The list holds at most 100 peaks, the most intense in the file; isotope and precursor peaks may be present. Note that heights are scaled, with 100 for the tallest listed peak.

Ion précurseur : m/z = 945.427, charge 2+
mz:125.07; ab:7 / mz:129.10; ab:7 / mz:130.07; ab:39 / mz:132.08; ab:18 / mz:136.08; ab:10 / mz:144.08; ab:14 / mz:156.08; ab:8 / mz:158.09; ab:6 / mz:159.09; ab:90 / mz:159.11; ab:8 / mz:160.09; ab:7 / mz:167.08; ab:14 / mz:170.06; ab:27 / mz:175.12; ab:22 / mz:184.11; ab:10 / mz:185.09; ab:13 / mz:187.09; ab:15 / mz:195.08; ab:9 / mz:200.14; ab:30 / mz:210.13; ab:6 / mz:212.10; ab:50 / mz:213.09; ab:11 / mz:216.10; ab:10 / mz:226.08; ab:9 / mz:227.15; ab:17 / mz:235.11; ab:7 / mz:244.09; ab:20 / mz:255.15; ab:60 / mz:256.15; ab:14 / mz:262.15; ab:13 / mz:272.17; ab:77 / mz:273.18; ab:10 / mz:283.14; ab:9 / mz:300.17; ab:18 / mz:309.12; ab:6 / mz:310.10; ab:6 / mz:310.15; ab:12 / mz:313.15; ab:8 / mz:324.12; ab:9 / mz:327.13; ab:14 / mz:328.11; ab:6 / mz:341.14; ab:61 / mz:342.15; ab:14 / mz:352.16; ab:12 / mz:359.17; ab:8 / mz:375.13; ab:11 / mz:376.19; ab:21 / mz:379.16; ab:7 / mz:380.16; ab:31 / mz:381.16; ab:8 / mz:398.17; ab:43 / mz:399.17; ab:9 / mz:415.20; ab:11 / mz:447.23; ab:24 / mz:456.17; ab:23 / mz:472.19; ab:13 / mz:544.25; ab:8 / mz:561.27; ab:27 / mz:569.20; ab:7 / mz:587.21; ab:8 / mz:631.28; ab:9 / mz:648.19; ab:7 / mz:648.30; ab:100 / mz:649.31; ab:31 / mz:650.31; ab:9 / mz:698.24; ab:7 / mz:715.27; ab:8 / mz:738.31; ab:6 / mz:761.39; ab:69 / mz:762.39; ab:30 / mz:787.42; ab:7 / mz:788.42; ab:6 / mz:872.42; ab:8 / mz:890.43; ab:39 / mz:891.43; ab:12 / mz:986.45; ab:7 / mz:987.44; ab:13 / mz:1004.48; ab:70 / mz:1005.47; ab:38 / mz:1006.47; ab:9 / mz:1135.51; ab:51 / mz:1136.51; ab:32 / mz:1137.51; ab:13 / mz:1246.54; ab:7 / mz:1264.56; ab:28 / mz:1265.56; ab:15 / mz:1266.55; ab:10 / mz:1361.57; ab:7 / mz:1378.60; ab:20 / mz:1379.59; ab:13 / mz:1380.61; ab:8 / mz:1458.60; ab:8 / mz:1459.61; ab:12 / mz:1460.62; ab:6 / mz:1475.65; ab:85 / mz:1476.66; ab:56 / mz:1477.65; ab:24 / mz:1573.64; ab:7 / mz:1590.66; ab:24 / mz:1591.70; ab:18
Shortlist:
- WLDPNEMNEISNANSR | 0.99
PTMs: none; Chemical formula: C78H120N24O29S; Theoretical neutral mass: 1888.8374 Da; Explained intensity: 70%; Backbone bonds with an ion: 14 of 15; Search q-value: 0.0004
Assigned peaks:
ion	m/z
y1	175.12
y2	262.15
y3	376.19
y4	447.23
y5	561.27
y6	648.30
y7	761.39
y8	890.43
y9	1004.48
y10	1135.51
y11	1264.56
y12	1378.60
y13	1475.65
b2	300.17
b3	415.20
y1-NH3	158.09
y3-NH3	359.17
y5-NH3	544.25
y6-NH3	631.28
y8-H2O	872.42
y9-H2O	986.45
y9-NH3	987.44
y11-H2O	1246.54
y12-NH3	1361.57
y14-NH3	1573.64
b6-NH3	738.31
a2	272.17
PN-CO internal	184.11
DP-CO internal	185.09
PN internal	212.10
DP internal	213.09
NE-CO internal	216.10
NE-H2O internal	226.08
NE internal	244.09
DPN internal	327.13
PNE internal	341.14
NEM internal	375.13
DPNE internal	456.17
PNEM internal	472.19
PNEMNE internal	715.27
imm W	159.09
imm W iso1	160.09
a2 iso1	273.18
PNE internal iso1	342.15
y6 iso1	649.31
y6 iso2	650.31
y7 iso1	762.39
y9 iso1	1005.47
y9 iso2	1006.47
y10 iso1	1136.51
y10 iso2	1137.51
y11 iso1	1265.56
y11 iso2	1266.55
y12 iso1	1379.59
y13 iso1	1476.66
y13 iso2	1477.65

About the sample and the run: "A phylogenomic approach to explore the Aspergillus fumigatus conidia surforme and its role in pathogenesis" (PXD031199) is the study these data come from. Recorded for this sample: material: conidial surface peptides (trypsin shaving); medium: potato dextrose agar. Protein cleavage by trypsin. Acquired on Q Exactive HF.